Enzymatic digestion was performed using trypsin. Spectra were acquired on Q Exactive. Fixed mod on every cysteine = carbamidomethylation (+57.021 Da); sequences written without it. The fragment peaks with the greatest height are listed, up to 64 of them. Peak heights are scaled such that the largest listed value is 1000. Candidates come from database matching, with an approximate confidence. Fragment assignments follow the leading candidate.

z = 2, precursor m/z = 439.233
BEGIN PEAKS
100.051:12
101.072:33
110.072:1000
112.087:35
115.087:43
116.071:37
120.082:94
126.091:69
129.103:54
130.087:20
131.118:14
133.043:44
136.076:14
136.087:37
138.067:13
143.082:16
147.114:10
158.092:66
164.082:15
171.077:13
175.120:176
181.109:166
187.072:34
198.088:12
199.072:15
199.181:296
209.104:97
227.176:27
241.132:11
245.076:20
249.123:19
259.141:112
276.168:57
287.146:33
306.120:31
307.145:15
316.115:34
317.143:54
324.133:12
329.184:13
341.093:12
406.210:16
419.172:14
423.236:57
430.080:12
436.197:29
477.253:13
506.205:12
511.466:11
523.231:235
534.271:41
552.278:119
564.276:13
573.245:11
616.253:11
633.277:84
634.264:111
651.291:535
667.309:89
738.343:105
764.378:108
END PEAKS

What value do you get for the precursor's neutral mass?
The value is 876.451 Da, the product of (m/z − 1.00728) and 2.

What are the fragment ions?
175.12 y1; 276.17 y2; 436.20 y3; 523.23 y4; 651.29 y5; 764.38 y6; 227.18 b2; 158.09 y1-NH3; 259.14 y2-NH3; 419.17 y3-NH3; 506.21 y4-NH3; 633.28 y5-H2O; 634.26 y5-NH3; 317.14 y5-H2O(2+); 199.18 a2; 329.18 int. IQS; 101.07 immonium Q; 112.09 immonium R-NH3; 133.04 immonium C(cam)

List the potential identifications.
IIQSCTR, 0.99
Probable second peptide in the scan: HADEFTR, 2+, precursor 438.21. Ions: 209.10 b2; 324.13 b3; 423.24 y3; 552.28 y4; 667.31 y5; 738.34 y6